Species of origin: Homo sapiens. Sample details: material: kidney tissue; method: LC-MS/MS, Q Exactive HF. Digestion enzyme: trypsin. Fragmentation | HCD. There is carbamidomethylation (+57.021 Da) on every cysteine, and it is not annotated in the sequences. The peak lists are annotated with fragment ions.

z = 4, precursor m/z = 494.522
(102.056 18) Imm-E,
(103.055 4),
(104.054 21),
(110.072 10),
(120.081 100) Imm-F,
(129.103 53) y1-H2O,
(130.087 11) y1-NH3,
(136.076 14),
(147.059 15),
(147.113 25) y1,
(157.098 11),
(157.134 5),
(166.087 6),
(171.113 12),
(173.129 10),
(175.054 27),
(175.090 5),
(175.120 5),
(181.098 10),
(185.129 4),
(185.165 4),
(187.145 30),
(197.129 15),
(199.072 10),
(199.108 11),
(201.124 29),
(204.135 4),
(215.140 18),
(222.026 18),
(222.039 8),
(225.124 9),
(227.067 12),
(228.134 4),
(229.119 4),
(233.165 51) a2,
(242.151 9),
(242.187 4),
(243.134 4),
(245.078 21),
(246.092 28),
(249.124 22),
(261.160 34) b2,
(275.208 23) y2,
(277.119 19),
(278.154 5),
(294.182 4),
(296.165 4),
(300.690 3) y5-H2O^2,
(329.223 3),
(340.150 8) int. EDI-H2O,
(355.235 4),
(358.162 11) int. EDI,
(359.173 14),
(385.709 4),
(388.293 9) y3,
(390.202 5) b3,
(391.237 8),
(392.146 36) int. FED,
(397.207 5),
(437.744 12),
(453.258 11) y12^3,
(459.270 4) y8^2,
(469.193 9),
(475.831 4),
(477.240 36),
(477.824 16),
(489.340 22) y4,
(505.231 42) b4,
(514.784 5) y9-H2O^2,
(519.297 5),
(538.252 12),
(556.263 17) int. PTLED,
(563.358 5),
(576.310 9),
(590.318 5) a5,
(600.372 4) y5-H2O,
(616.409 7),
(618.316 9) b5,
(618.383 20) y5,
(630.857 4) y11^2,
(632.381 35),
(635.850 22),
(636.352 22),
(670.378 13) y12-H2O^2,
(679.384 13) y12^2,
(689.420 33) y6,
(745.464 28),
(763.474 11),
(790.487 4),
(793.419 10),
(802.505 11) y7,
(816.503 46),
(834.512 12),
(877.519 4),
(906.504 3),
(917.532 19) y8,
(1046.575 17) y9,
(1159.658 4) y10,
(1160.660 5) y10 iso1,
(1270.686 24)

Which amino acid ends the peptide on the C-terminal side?
Lysine, written K.

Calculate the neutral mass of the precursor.
Multiplying (m/z − 1.00728) by 4 gives a neutral mass of 1974.059 Da.

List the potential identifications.
- IFEDIPTLEDLAETLKK, probability 99%

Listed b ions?
b2, b3, b4 and b5.

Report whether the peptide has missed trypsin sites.
Yes: after K16 (1 in all).

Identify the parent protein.
Gamma-interferon-inducible protein 16 (IFI16, Q16666), residues 68 to 84.